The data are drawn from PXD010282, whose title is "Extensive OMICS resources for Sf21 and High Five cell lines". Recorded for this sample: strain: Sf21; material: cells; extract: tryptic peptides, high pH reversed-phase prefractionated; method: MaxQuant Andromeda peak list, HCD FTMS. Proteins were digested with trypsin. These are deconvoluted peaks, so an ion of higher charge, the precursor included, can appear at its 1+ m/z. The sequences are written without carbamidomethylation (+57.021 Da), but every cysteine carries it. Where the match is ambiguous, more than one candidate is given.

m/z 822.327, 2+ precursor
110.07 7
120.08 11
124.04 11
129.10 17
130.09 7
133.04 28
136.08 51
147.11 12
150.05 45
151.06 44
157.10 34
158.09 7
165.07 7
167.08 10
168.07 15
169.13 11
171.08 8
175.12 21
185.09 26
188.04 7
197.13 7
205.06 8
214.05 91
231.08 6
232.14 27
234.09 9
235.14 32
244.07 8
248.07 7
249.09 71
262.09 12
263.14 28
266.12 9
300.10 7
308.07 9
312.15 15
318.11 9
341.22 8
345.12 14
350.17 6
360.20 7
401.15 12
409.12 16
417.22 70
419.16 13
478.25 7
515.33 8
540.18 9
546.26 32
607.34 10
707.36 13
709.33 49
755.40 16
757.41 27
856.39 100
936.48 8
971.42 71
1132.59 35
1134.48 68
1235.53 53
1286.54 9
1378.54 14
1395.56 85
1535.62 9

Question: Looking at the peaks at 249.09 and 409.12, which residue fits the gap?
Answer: It works out to 160.03, which fits cysteine (C) with carbamidomethylation (residue mass 160.03).

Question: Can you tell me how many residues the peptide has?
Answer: 13 residues in total.

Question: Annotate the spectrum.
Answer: 175.12 = y1 +R, 232.14 = y2 +G, 360.20 = y3 +Q, 417.22 = y4 +G, 546.26 = y5 +E, 709.33 = y6 +Y, 856.39 = y7 +F, 971.42 = y8 +D, 1134.48 = y9 +Y, 1235.53 = y10 +T, 1395.56 = y11 +C, 249.09 = b2 +TM(+15.99), 409.12 = b3 +C, 158.09 = y1-NH3, 1378.54 = y11-NH3, 185.09 = b2-CH4SO, 231.08 = b2-H2O, 345.12 = b3-CH4SO, 234.09 = internal CT-CO, 244.07 = internal CT-H2O, 262.09 = internal CT, 308.07 = internal M(+15.99)C, 540.18 = internal CTYD, 120.08 = imm F, 133.04 = imm C(cam), 136.08 = imm Y

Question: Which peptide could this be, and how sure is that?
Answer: TM(+15.99)CTYDFYEGQGR (prob. 0.99)